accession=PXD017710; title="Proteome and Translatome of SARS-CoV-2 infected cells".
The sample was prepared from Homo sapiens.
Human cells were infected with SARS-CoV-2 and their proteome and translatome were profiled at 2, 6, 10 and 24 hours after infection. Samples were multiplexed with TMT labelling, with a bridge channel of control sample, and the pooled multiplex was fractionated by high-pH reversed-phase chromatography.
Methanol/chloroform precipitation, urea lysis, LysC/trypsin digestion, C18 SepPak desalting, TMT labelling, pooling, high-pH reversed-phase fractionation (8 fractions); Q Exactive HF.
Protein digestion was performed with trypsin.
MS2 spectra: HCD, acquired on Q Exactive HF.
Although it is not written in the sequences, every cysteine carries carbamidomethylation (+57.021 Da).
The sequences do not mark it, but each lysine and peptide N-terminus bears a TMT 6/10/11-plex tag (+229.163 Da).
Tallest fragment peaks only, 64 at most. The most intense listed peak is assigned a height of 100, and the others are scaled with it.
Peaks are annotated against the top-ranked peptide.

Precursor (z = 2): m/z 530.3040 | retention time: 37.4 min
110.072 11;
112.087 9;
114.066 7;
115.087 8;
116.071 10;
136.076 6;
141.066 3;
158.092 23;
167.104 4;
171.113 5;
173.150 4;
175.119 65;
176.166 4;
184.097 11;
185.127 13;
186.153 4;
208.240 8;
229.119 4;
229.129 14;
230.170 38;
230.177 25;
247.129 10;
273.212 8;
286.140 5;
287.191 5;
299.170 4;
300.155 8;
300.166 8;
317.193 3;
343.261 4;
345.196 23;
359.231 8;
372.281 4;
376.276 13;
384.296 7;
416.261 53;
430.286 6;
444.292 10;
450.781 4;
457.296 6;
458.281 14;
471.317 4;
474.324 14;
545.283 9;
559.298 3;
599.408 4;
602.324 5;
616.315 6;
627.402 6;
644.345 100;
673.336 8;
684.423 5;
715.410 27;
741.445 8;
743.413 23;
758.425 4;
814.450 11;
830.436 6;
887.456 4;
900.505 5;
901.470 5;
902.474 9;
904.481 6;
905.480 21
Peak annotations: {"y1": 175.12, "y3": 317.19, "y4": 416.26, "y6": 602.32, "y7": 715.41, "b1": 345.20, "b2": 458.28, "b4": 644.35, "b5": 743.41, "b6": 814.45, "y1-NH3": 158.09, "y2-NH3": 229.13, "y3-NH3": 300.17, "a2": 430.29, "internal-VA": 171.11, "internal-LA": 185.13, "internal-ADV": 286.14, "internal-LAD": 300.16, "imm R-NH3": 112.09, "whole tag": 230.17}
Likeliest peptide: DLADVAAR - 99%
Precursor error: +1.1 ppm
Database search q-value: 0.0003